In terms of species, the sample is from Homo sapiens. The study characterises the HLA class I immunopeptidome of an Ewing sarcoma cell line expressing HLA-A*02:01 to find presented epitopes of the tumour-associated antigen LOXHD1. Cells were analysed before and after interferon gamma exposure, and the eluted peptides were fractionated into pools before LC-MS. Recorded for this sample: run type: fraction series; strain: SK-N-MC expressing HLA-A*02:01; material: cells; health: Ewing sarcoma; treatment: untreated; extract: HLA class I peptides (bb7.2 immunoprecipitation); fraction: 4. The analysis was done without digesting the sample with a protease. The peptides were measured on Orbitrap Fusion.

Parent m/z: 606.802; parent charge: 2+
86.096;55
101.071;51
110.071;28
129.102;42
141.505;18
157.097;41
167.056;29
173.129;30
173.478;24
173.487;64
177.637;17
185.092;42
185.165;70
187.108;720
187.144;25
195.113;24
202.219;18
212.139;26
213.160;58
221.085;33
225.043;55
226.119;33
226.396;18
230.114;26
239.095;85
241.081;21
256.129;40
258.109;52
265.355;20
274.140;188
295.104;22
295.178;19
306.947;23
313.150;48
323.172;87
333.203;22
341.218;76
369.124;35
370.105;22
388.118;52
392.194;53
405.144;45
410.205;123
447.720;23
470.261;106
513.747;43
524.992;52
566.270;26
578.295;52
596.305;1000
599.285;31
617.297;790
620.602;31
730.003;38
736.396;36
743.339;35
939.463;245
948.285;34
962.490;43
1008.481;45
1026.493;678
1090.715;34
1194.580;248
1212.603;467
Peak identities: y6 (596.305), b5 (617.297), y2 (187.108), b9 (1026.493), b8 (939.463), y3 (274.140), int(PPQS) (410.205), b4 (470.261), int(PPQ) (323.172), b3 (341.218), a2 (185.165), b2 (213.160), immonium L/I (86.096), int(QE) (258.109), y6-H2O (578.295), immonium Q (101.071), int(PQS) (313.150), int(QEM[+15.9949]) (405.144), b9-H2O (1008.481), b9-CH4SO (962.490), int(SP) (185.092), int(SP-CO) (157.097), y3-H2O (256.129), y7 (743.339), int(PQ) (226.119), b5-H2O (599.285), int(QE-CO) (230.114), int(PP) (195.113)
Top candidate: IVQEM[+15.9949]PPQSPA
Conf.: 0.99
Molecular formula: C52H85N13O18S
Matched intensity: 72%
Cleavages seen: 6 of 10
Precursor neutral mass: 1211.589 Da
Residues whose order the peaks leave open: I1-V2, P6-Q8, P10-A11